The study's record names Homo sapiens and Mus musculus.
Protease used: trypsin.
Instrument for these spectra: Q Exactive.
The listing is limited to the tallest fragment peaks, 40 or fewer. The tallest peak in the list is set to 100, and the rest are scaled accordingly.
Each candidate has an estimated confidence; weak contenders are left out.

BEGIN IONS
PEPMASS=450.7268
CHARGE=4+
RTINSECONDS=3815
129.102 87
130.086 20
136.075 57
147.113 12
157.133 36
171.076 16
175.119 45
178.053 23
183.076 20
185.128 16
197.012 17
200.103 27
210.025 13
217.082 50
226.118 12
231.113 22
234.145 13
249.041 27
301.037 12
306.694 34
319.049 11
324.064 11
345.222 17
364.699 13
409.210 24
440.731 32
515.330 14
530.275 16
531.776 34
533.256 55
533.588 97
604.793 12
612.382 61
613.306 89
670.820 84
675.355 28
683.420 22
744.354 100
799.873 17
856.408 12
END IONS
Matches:
* LAQFDYGRKC(cam)SEVAR (99%)
PTMs: carbamidomethylation on C10; Chemical formula: C77H122N24O24S; Intensity explained: 47%; Bond coverage: 7 of 14; Neutral mass: 1798.878 Da
Fragment assignments:
| m/z | ion |
|---|---|
| 136.075 | imm. Y |
| 157.133 | a2 |
| 175.119 | y1 |
| 185.128 | b2 |
| 200.103 | int AQ |
| 217.082 | int SE |
| 345.222 | y3 |
| 409.210 | y10+++ |
| 531.776 | y9++ |
| 604.793 | y10-NH3++ |
| 613.306 | y10++ |
| 670.820 | y11++ |
| 744.354 | y12++ |
| 799.873 | y13-NH3++ |